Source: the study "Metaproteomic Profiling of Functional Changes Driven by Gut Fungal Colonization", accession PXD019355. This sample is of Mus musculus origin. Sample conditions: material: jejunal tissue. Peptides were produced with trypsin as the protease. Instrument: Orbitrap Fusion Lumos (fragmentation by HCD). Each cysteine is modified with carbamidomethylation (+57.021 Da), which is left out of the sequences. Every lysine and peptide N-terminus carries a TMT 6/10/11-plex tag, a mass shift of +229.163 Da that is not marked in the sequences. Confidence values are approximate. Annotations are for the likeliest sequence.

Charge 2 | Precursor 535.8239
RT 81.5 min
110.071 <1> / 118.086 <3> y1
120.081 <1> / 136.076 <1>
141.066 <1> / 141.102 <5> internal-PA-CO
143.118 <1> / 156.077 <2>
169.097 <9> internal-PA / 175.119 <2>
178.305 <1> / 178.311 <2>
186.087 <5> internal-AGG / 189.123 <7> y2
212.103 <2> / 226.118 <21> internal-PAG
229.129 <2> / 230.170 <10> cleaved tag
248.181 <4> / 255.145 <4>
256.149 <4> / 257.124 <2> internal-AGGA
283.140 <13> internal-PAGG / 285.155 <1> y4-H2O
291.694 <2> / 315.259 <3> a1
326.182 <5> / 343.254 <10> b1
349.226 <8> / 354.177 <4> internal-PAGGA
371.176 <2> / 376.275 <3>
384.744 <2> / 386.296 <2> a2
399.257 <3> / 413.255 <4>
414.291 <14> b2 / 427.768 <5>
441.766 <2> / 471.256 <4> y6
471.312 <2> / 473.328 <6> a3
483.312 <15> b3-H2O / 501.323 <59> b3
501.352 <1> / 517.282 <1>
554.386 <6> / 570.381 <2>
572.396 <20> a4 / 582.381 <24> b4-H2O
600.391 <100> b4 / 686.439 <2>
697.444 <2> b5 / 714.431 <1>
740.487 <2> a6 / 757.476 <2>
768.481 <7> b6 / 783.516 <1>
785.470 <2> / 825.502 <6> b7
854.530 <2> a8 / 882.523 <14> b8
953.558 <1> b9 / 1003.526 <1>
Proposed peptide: LASVPAGGAV - 99%
Modified residues: only the fixed ones | Chemical formula: C45[13C]4H84N11[15N]O14 | Precursor mass error: -0.2 ppm | Matched intensity: 81% | Precursor neutral mass: 1069.633 Da | Order not shown by the fragments: none